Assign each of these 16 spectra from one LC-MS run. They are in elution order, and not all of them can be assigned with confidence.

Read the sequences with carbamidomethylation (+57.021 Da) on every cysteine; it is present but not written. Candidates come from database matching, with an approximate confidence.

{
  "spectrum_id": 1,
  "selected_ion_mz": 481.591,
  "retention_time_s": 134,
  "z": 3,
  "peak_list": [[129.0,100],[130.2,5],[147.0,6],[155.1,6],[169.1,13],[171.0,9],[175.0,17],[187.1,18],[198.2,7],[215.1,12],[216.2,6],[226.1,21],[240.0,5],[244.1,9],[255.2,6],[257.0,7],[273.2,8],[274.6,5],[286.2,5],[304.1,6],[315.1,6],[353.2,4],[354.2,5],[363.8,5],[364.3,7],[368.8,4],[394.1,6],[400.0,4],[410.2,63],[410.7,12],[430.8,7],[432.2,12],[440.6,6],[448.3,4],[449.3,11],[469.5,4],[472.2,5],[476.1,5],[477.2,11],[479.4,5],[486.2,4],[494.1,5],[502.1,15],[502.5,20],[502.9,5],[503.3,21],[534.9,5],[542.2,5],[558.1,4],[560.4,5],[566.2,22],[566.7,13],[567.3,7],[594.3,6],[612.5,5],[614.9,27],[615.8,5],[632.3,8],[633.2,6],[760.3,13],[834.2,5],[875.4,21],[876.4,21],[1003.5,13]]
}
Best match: VDPKKDQEAKER 0.99
Measured neutral mass: 1441.751 Da
Fragment assignments: y10^3 at 410.2 | y10^2 at 614.9 | y9^2 at 566.2 | y7 at 875.4 | y4 at 503.3 | y8^2 at 502.5 | a2 at 187.1 | y1 at 175.0 | y6 at 760.3 | y8 at 1003.5 | b2 at 215.1 | y3 at 432.2 | y5 at 632.3 | y2 at 304.1 | y2-H2O at 286.2

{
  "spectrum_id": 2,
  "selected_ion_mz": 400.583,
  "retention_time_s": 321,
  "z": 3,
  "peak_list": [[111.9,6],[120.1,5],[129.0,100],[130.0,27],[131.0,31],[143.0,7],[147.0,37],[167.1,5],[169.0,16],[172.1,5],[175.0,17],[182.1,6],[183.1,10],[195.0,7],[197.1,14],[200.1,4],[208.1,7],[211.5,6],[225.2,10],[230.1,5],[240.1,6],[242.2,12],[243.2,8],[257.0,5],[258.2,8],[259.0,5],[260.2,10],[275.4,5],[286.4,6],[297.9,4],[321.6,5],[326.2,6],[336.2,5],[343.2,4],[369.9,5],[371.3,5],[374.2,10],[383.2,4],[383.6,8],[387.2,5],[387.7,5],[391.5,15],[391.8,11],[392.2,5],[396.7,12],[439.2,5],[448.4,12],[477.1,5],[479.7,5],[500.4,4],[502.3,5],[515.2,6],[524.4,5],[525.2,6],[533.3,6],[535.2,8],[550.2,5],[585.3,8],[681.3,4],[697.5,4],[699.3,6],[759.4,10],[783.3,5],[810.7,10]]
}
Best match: unidentified
Measured neutral mass: 1198.727 Da

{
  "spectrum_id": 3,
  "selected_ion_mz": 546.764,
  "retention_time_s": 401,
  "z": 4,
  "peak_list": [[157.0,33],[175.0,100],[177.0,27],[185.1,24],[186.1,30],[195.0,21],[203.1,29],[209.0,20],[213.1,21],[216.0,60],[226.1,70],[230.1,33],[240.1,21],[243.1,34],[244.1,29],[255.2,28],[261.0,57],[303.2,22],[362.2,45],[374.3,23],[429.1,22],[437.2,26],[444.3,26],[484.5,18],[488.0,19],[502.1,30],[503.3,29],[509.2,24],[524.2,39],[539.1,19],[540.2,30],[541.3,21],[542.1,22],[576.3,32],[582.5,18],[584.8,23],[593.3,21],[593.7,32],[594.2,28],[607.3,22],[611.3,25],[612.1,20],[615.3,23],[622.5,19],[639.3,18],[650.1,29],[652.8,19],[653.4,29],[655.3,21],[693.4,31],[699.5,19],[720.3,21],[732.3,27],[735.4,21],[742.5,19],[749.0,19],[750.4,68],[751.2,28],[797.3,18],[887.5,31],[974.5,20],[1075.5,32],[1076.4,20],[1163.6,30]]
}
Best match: SSSKGFQGTTQTSHGSLMTNK 0.99
Measured neutral mass: 2183.027 Da
Fragment assignments: b2 at 175.0 | y7 at 750.4 | y2 at 261.0 | y3 at 362.2 | y2-H2O at 243.1 | b2-H2O at 157.0 | y10 at 1075.5 | b6-H2O at 576.3 | y6 at 693.4 | y8 at 887.5 | b6 at 594.2 | y7 isotope at 751.2 | y14^2 or y7-H2O at 732.3 | y8^2 at 444.3 | b5-H2O at 429.1 | y9 at 974.5 | y10 isotope at 1076.4 | y12^2 at 652.8

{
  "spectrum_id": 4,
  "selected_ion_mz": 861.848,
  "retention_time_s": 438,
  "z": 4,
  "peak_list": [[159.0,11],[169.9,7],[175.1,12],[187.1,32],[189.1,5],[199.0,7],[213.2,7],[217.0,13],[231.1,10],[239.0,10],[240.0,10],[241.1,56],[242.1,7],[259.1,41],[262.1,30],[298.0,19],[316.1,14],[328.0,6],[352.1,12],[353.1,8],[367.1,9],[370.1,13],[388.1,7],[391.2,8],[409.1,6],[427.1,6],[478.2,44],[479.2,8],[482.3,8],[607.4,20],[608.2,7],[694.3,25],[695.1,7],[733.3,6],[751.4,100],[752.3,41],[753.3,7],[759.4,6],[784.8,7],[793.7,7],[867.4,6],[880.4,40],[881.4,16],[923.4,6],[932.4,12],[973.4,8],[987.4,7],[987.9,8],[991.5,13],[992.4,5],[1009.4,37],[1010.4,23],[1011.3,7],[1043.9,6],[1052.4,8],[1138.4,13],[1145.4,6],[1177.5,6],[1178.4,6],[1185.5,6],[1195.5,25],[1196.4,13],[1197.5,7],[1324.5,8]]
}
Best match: QKIEKEDDSEGEESEEEEEGEEEGSESESR 0.99
Measured neutral mass: 3443.363 Da
Fragment assignments: y7 at 751.4 | y4 at 478.2 | y7 isotope at 752.3 | y8 at 880.4 | y9 at 1009.4 | y2 at 262.1 | y11 at 1195.5 | y6 at 694.3 | y9 isotope at 1010.4 | y5 at 607.4 | y8 isotope at 881.4 | b3 at 370.1 | y11 isotope at 1196.4 | y10 at 1138.4 | y1 at 175.1 | y3 at 391.2 | y4 isotope at 479.2 | y12 at 1324.5 | b4-NH3 at 482.3 | b17-H2O^2 at 987.4 | y5 isotope at 608.2 | y6 isotope at 695.1 | b10-NH3 at 1185.5 | y7-H2O at 733.3 | b13^2 at 759.4 | b15^2 at 867.4 | y11-NH3 at 1178.4

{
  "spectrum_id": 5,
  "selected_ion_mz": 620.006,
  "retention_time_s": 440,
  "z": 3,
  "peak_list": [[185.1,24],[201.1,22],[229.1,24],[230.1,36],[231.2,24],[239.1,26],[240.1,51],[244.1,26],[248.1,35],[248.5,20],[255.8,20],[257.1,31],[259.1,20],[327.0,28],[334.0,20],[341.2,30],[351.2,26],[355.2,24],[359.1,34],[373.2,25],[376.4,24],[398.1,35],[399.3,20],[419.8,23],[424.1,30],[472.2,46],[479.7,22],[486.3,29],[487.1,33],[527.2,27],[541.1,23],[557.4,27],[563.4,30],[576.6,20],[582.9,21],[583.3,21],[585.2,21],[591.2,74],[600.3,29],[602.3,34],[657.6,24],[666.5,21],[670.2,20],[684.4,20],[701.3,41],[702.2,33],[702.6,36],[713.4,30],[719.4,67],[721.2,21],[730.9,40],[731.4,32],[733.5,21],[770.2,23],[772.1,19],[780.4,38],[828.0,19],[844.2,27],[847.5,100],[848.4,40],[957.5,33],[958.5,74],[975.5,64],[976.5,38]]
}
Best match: GLKVEENIQKQSQQTK 0.99
Measured neutral mass: 1856.996 Da
Fragment assignments: y7 or b15-H2O^2 at 847.5 | y5 at 591.2 | y6 at 719.4 | y8 at 975.5 | y12^2 at 730.9 | y13^2 at 780.4 | y8 isotope at 976.5 | y2 at 248.1 | b4 at 398.1 | y10^2 at 602.3 | y14^3 at 563.4 | b5 at 527.2 | b7 at 770.2 | y11^2 at 666.5

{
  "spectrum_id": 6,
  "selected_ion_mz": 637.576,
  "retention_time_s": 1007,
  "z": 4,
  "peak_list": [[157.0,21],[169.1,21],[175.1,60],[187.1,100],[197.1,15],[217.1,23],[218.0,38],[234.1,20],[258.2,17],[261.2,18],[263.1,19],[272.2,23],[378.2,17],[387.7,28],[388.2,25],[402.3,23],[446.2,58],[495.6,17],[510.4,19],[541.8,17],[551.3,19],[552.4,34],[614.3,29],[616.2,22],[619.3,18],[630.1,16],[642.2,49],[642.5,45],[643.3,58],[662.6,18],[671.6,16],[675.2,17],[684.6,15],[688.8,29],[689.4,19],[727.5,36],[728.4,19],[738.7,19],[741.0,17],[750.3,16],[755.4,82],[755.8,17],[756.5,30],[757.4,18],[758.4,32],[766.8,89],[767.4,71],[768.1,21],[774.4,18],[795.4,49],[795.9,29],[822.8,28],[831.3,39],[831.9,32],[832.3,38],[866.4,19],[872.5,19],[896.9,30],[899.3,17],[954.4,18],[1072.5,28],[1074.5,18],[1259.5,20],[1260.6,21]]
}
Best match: RTSTPVIMEGVQEETDTRDVKR 0.99
Measured neutral mass: 2546.275 Da
Fragment assignments: y13^2 at 766.8 | b7 at 755.4 | y1 at 175.1 | b4 at 446.2 | b6 at 642.2 | y14^2 at 831.3 | y15^2 at 896.9 | a6 at 614.3 | y11^2 at 688.8 | b10 at 1072.5 | y6^2 at 387.7 | y3 at 402.3 | b5^2 at 272.2 | y1-H2O at 157.0 | y12^2 at 738.7 | y6 at 774.4 | b7^2 at 378.2 | b2 at 258.2

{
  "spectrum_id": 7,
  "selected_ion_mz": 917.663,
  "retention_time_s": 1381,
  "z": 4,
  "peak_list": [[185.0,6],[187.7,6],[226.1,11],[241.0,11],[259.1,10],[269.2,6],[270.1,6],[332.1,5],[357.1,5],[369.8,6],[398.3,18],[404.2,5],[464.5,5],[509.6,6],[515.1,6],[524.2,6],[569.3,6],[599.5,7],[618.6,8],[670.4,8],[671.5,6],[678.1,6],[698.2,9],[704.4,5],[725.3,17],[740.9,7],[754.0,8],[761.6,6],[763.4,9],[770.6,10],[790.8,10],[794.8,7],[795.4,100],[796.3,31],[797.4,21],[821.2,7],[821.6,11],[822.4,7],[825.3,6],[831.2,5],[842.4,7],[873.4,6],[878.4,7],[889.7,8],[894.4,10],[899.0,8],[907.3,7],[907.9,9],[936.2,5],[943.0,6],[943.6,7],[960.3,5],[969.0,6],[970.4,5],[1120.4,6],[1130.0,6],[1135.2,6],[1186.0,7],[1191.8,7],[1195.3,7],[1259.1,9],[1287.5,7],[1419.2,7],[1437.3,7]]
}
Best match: KQEGPGQPKEQGSSSSAEASGTEEEEEVPSFTMGR 0.90
Measured neutral mass: 3666.623 Da
Fragment assignments: y7 at 795.4 | y7 isotope at 796.3 | y7^2 at 398.3 | b7 at 725.3 | y8 at 894.4 | y13^2 at 770.6 | b15^2 at 763.4 | y6 at 698.2 | b17^2 at 842.4 | b28^2 at 1437.3 | a6 at 569.3

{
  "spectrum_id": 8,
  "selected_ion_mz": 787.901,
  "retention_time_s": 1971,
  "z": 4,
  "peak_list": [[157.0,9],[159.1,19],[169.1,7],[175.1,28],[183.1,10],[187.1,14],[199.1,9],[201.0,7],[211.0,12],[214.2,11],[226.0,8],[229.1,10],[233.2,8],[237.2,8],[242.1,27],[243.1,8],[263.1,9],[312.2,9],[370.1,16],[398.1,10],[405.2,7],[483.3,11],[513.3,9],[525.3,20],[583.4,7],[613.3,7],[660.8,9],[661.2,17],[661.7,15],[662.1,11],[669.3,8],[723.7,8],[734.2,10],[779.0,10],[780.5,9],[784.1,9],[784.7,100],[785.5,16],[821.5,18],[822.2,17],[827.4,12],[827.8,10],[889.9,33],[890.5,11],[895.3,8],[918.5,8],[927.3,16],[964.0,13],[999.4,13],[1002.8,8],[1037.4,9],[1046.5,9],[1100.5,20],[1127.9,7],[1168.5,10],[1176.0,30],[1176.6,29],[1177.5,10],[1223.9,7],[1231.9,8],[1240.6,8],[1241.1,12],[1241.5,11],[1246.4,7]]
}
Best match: LKQLSVEPYSQEEAERAAGMGSYVPPRR 0.90
Measured neutral mass: 3147.575 Da
Fragment assignments: y21^3 at 784.7 | y24^3 at 889.9 | y21^2 at 1176.0 | y1 at 175.1 | b2 at 242.1 | b20-H2O^2 at 1100.5 | y4 at 525.3 | y25^3 at 927.3 | b3 at 370.1 | b4 at 483.3 | a2 at 214.2 | y4^2 at 263.1 | y19^2 at 1046.5 | b7-H2O at 780.5 | y22^2 at 1240.6 | y18^2 at 1002.8 | b6 at 669.3 | y20^2 at 1127.9

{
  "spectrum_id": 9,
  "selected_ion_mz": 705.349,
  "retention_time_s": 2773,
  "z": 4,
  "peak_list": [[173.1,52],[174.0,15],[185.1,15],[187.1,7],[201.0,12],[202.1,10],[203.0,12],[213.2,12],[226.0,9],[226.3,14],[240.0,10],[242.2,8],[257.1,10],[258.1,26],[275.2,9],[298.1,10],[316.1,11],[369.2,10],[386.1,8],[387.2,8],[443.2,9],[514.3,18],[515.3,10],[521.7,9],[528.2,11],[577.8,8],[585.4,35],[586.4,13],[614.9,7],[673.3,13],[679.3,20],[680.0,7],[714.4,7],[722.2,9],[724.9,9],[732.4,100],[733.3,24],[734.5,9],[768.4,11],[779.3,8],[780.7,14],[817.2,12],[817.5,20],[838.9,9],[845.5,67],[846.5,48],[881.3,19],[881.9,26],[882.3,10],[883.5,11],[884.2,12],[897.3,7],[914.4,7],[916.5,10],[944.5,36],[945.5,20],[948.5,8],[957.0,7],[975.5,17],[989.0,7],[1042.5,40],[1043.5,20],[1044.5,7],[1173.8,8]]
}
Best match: RLEDAFIVISDSDGEEPKEENGLQK 0.99
Measured neutral mass: 2817.367 Da
Fragment assignments: b6 at 732.4 | b7 at 845.5 | y9 at 1042.5 | b8 at 944.5 | b5 at 585.4 | y2-NH3 or b4^2 at 258.1 | b6 isotope at 733.3 | y12^2 at 679.3 | y8 at 945.5 | y7 or a7 at 817.5 | y9 isotope at 1043.5 | y16^2 at 881.3 | b4 at 514.3 | y14^2 at 780.7 | b5 isotope at 586.4 | a8 at 916.5 | y2 at 275.2 | a2 at 242.2 | b6-H2O at 714.4

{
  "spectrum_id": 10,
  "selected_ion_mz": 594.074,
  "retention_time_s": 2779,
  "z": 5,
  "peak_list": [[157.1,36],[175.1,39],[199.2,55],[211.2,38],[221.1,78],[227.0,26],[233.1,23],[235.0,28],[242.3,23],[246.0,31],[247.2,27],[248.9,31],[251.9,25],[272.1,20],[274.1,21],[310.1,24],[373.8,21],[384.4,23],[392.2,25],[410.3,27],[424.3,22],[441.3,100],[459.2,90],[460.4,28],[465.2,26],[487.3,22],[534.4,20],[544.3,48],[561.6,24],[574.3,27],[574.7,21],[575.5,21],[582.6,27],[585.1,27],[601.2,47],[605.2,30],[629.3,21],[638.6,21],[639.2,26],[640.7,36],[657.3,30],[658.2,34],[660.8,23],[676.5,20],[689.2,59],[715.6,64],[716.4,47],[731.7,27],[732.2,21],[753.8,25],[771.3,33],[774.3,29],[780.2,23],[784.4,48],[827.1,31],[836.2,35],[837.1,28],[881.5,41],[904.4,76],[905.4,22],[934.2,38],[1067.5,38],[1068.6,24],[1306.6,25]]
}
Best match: YNHETECITFLKDFTYSKDDFHR 0.99
Measured neutral mass: 2965.334 Da
Fragment assignments: y3-H2O at 441.3 | y3 at 459.2 | y7 at 904.4 | y11^2 at 715.6 | y5 at 689.2 | b4 at 544.3 | y1 at 175.1 | b7 at 934.2 | y8 at 1067.5 | y1-H2O at 157.1 | y15^3 at 640.7 | y13^2 at 836.2 | b6 at 774.3 | y3 isotope at 460.4 | y4 at 574.3 | y17^3 at 731.7 | y8 isotope at 1068.6 | y12^2 at 780.2 | y7 isotope at 905.4 | b9^2 at 574.7 | y8^2 at 534.4

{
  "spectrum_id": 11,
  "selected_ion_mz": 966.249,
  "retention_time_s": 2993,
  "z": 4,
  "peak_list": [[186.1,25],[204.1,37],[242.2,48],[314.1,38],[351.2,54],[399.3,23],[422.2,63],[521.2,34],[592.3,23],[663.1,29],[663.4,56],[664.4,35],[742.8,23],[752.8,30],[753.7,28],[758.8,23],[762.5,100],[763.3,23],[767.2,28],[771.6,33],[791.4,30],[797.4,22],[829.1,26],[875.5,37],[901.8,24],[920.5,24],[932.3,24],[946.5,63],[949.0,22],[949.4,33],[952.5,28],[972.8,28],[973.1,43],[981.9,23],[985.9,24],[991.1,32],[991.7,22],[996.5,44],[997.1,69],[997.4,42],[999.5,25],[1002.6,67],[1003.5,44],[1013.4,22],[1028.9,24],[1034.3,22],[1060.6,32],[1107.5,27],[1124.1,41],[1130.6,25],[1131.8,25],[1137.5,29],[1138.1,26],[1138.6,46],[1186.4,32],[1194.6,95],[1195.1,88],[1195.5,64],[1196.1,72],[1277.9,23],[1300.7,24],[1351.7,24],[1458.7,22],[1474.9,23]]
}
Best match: ISKEERESESGGLRPNKQTFNPTDTNALVAAVAFGK 0.90
Measured neutral mass: 3860.967 Da
Fragment assignments: y8 at 762.5 | b21^2 at 1194.6 | y10 at 946.5 | y4 at 422.2 | y7 at 663.4 | y3 at 351.2 | b27^3 at 996.5 | b26^3 at 973.1 | y9 at 875.5 | y2 at 204.1 | y5 at 521.2 | b17^2 at 949.4 | y11 at 1060.6 | b20^2 at 1137.5 | y2-H2O at 186.1 | y6 at 592.3 | y15 at 1474.9 | y8 isotope at 763.3 | b20^3 at 758.8 | b26^2 at 1458.7 | b28^3 at 1034.3 | b18^2 at 1013.4

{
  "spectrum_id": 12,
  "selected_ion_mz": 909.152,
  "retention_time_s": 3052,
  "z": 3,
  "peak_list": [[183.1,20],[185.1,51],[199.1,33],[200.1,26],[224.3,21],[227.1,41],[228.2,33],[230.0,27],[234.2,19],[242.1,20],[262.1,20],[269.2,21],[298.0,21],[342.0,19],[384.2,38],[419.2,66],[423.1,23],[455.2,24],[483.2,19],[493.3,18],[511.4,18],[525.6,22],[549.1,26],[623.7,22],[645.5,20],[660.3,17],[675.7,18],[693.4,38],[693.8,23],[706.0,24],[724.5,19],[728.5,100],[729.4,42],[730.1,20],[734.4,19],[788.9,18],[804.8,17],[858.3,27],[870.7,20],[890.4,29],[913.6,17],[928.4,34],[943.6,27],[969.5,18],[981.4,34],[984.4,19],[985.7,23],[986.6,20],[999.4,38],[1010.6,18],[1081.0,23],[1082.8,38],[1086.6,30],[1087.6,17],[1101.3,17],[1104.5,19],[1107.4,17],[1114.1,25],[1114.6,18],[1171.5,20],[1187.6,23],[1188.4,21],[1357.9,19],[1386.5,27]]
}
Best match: VKNIPSIFNTPEPTTTQEPLVGSQK 0.99
Measured neutral mass: 2724.434 Da
Fragment assignments: y7 at 728.5 | y4 at 419.2 | y7 isotope at 729.4 | y13^2 at 693.4 | b18^2 at 999.4 | y10 at 1086.6 | b4 at 455.2 | y11 at 1187.6 | y9 or a9 at 985.7 | y11 isotope at 1188.4 | a7 at 724.5 | b7-H2O at 734.4 | b20^2 at 1104.5 | b10 at 1114.6 | y9^2 at 493.3

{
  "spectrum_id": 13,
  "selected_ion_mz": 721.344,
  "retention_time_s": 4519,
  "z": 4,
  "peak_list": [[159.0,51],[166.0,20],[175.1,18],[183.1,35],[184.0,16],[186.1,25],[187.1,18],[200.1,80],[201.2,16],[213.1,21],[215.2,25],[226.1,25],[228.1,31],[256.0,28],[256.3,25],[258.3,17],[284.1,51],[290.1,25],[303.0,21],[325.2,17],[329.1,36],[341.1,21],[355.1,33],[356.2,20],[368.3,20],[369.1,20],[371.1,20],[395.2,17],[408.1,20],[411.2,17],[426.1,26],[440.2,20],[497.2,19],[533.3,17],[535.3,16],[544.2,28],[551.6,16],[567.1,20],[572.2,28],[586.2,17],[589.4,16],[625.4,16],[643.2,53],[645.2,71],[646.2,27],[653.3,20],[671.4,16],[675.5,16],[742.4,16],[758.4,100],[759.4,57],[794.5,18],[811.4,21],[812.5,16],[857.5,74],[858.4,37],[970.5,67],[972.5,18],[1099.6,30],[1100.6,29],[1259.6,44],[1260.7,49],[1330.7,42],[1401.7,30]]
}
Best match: AQEADAGPAPWAASSAAACELVLTTMHR 0.99
Measured neutral mass: 2881.347 Da
Fragment assignments: y6 at 758.4 | b2 at 200.1 | y7 at 857.5 | y5 at 645.2 | y8 at 970.5 | y6 isotope at 759.4 | b7 at 643.2 | immonium W at 159.0 | y10 at 1259.6 | y11 at 1330.7 | y7 isotope at 858.4 | b3 at 329.1 | b2-NH3 at 183.1 | y12 at 1401.7 | y9 at 1099.6 | y4 at 544.2 | y5 isotope at 646.2 | y3-NH3 at 426.1 | b9 at 811.4 | b14-H2O^2 or y18-H2O^3 at 653.3 | b5-H2O at 497.2 | y1 at 175.1 | b5^2 at 258.3 | b6 at 586.2

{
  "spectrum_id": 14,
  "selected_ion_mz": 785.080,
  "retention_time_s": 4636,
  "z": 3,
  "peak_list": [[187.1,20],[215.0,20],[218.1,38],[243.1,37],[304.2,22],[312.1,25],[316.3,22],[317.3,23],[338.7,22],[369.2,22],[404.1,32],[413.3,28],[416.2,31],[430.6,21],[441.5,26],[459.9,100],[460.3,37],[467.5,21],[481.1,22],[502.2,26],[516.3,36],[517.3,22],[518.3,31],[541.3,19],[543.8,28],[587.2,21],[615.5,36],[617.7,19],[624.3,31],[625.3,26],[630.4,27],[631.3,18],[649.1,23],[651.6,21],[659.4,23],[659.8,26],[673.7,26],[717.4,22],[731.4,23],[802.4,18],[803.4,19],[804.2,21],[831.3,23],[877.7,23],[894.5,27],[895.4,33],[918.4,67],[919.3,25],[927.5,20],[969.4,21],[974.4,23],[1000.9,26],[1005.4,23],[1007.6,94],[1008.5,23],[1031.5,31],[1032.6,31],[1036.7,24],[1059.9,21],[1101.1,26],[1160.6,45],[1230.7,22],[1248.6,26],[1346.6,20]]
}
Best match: KRQSSESDIESVIYTIEAVAK 0.99
Measured neutral mass: 2352.218 Da
Fragment assignments: b8^2 at 459.9 | y9 at 1007.6 | b8 at 918.4 | b10 at 1160.6 | y2 at 218.1 | b9^2 at 516.3 | b9 at 1031.5 | b11^2 at 624.3 | b3 at 413.3 | y8 at 894.5 | y6 at 630.4 | b12^2 or b18-H2O^3 at 673.7 | b8 isotope at 919.3 | y9 isotope at 1008.5 | y7 at 731.4 | y3 at 317.3 | b5 at 587.2 | y17^2 at 927.5 | b12 at 1346.6 | b7 at 803.4

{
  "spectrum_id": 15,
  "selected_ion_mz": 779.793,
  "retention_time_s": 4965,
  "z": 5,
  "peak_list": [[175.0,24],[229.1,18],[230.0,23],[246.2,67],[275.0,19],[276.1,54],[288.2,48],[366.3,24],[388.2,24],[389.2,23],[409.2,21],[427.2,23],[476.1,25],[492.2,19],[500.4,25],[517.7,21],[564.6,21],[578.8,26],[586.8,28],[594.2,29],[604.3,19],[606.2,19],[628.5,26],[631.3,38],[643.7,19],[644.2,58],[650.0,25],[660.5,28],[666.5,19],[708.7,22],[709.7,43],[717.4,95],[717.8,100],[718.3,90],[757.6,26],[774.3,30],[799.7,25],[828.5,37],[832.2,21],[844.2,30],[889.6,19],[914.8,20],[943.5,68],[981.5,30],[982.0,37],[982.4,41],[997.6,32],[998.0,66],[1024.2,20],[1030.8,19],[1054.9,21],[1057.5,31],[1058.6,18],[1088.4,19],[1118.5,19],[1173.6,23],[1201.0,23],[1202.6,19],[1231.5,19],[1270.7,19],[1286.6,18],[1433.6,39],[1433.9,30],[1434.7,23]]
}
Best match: KLTMEQIAEKINAGFGDDLNCIFNDDNAEKLVLR 0.90
Measured neutral mass: 3893.929 Da
Fragment assignments: y12^2 at 717.4 | y2 at 288.2 | y12 at 1433.6 | y7 at 828.5 | y9 at 1057.5 | b7 at 844.2 | b18^2 at 981.5 | b10^2 or y10^2 at 586.8 | y5 at 628.5 | y6 at 757.6 | y4 at 500.4 | y1 at 175.0 | b6^2 at 366.3 | b22^2 at 1231.5 | y11^2 or b11^2 at 643.7 | y11 at 1286.6 | y9 isotope at 1058.6

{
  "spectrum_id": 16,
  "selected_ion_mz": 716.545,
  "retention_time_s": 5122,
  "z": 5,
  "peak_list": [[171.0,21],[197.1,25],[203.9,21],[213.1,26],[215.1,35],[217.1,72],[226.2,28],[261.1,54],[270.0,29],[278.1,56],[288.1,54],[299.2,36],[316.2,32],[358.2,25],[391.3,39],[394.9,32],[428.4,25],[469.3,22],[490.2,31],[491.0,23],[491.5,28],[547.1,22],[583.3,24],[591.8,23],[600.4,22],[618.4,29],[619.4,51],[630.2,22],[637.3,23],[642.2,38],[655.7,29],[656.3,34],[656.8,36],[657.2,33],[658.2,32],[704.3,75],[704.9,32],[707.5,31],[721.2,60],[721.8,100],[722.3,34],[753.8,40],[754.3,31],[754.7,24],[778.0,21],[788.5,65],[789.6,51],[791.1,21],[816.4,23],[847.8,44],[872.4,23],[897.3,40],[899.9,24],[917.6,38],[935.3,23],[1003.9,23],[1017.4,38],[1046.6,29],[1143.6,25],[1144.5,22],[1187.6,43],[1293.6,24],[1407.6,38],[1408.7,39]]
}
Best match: GIKPQKDPDMAMEICATDAVDDMEEGLKVLMK 0.99
Measured neutral mass: 3577.689 Da
Fragment assignments: y12^2 at 704.3 | y7 at 788.5 | y2 at 278.1 | y16^2 at 897.3 | y3 at 391.3 | y12 isotope at 1408.7 | y12 at 1407.6 | y8 at 917.6 | b12^2 at 656.8 | b3 at 299.2 | y7^2 at 394.9 | y4 or b9^2 at 490.2 | y5 at 618.4 | y9 at 1046.6 | b11^2 at 591.8 | y5-H2O at 600.4 | b14^2 at 778.0 | b2 at 171.0

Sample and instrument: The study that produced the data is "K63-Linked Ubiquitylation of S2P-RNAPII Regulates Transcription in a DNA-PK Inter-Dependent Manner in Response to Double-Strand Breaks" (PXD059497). The biological source of the sample is Homo sapiens. The sample: strain: U2OS; material: cell lysate immunoprecipitate; treatment: neocarzinostatin; time: 2 h; antibody: S2P-RNAPII; extract: immunoprecipitation, on-bead digestion. Protease for the digest: trypsin. Note that the data were acquired on Orbitrap Fusion Lumos with HCD fragmentation. The fragment scans are low resolution (about ±0.5 m/z).